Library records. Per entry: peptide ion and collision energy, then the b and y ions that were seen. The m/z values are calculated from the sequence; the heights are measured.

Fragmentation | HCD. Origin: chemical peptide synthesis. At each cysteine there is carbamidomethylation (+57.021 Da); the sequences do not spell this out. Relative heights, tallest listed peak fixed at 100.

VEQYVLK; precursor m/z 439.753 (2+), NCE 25
147.113	29	y1
229.118	64	b2
260.197	36	y2
325.697	2	y5^2
357.177	9	b3
359.265	12	y3
520.240	9	b4
522.329	28	y4
619.309	5	b5
650.387	100	y5
779.430	83	y6

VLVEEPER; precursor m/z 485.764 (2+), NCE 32
175.119	9	y1
213.160	44	b2
312.228	3	b3
379.688	2	y6^2
401.214	23	y3
530.257	24	y4
659.299	56	y5
758.368	100	y6
871.452	15	y7

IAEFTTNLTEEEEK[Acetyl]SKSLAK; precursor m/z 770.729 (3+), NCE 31
147.113	22	y1
185.128	100	b2
218.150	21	y2
314.171	37	b3
331.234	9	y3
418.266	26	y4
466.774	2	y8^2
531.295	3	y9^2
546.361	9	y5
595.817	7	y10^2
633.393	23	y6
660.338	9	y11^2
710.862	34	y12^2
767.404	26	y13^2
777.378	5	b7
803.499	16	y7
824.425	33	y14^2
874.949	49	y15^2
890.462	2	b8
925.473	57	y16^2
932.541	19	y8
990.476	14	b17^2
999.007	44	y17^2
1061.584	20	y9
1063.529	34	y18^2
1099.047	33	y19^2
1190.626	24	y10
1319.669	27	y11
1420.717	46	y12
1533.801	8	y13
1647.844	8	y14

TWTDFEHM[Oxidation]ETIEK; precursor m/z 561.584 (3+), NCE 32
147.113	48	y1
276.155	31	y2
288.134	56	b2
389.239	11	y3
452.216	19	y7^2
490.287	9	y4
516.737	5	y8^2
590.271	36	y9^2
619.330	10	y5
647.785	23	y10^2
698.308	100	y11^2
766.365	16	y6
791.348	12	y12^2
903.424	19	y7
1032.467	8	y8
1294.562	2	y10

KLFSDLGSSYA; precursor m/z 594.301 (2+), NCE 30
242.186	6	b2
253.118	80	y2
340.150	8	y3
352.703	5	b6^2
381.213	15	b7^2
389.255	11	b3
424.729	1	b8^2
427.182	1	y4
468.245	1	b9^2
476.287	4	b4
484.204	4	y5
591.314	20	b5
597.288	2	y6
704.398	25	b6
761.419	20	b7
848.451	26	b8
935.483	100	b9
1098.547	11	b10

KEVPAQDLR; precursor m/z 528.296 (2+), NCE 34
175.119	16	y1
258.145	8	b2
288.203	46	y2
350.193	10	y6^2
357.213	26	b3
399.727	4	y7^2
403.230	1	y3
464.248	2	y8^2
531.289	2	y4
602.326	5	y5
699.378	100	y6
768.389	9	b7
798.447	29	y7
927.489	21	y8

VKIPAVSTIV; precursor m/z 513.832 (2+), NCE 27
118.086	47	y1
228.171	30	b2
231.170	46	y2
304.710	11	b6^2
332.218	2	y3
341.255	30	b3
398.750	19	b8^2
419.250	11	y4
455.292	8	b9^2
509.345	10	b5
608.413	44	b6
686.408	25	y7
695.445	10	b7
796.493	100	b8
799.492	19	y8
909.577	53	b9
927.587	4	y9

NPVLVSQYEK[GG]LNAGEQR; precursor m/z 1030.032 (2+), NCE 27
175.119	4	y1
212.103	13	b2
303.178	9	y2
311.171	42	b3
424.255	45	b4
432.220	4	y3
489.242	15	y4
523.324	28	b5
560.279	12	y5
610.356	8	b6
674.322	24	y6
738.414	6	b7
768.874	4	y12^2
787.406	18	y7
818.408	5	y13^2
874.950	7	y14^2
901.478	7	b8
924.484	3	y15^2
973.010	28	y16^2
1029.544	74	y8
1030.520	100	b9
1158.586	19	y9
1272.658	4	b10
1321.650	27	y10
1385.742	6	b11
1449.708	15	y11
1499.785	3	b12
1536.740	56	y12
1570.822	3	b13
1635.808	26	y13
1748.893	14	y14
1847.961	2	y15

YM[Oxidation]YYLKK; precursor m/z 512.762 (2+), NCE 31
147.113	40	y1
275.208	40	y2
311.106	56	b2
357.713	3	y5^2
388.292	25	y3
431.231	19	y6^2
474.169	40	b3
551.355	26	y4
637.233	9	b4
714.419	100	y5
750.317	3	b5
861.454	29	y6

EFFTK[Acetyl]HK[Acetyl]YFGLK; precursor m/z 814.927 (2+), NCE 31
147.113	46	y1
260.197	18	y2
277.118	46	b2
317.218	51	y3
424.187	9	b3
464.287	44	y4
467.761	10	y7^2
525.234	3	b4
552.814	19	y8^2
583.287	2	b8^2
603.338	41	y9^2
627.350	42	y5
676.872	69	y10^2
685.332	4	b10^2
695.340	4	b5
741.874	1	b11^2
750.406	23	y11^2
797.456	54	y6
832.399	13	b6
934.515	100	y7
1002.504	22	b7
1104.620	39	y8
1165.568	19	b8
1205.668	44	y9
1312.636	10	b9
1352.736	26	y10
1369.658	15	b10
1482.742	6	b11

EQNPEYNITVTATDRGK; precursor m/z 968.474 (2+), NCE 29
258.108	31	b2
360.235	22	y3
372.151	15	b3
576.310	21	y5
647.347	24	y6
748.395	66	y7
782.902	100	y14^2
839.923	31	y15^2
847.463	30	y8
948.511	96	y9
988.437	12	b8
1061.595	38	y10
1175.638	62	y11
1289.601	12	b11
1338.701	40	y12
1564.797	74	y14
1678.839	15	y15

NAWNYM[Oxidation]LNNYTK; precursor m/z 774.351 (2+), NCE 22
147.113	8	y1
186.087	22	b2
248.160	16	y2
372.167	48	b3
411.224	11	y3
486.210	16	b4
525.267	11	y4
531.750	3	y8^2
588.771	3	y9^2
639.310	19	y5
649.273	12	b5
681.811	100	y10^2
717.330	11	y11^2
752.394	20	y6
796.308	6	b6
899.429	27	y7
909.392	4	b7
1023.435	2	b8
1062.492	35	y8
1137.478	2	b9
1176.535	60	y9
1300.542	3	b10
1362.615	17	y10
1401.589	1	b11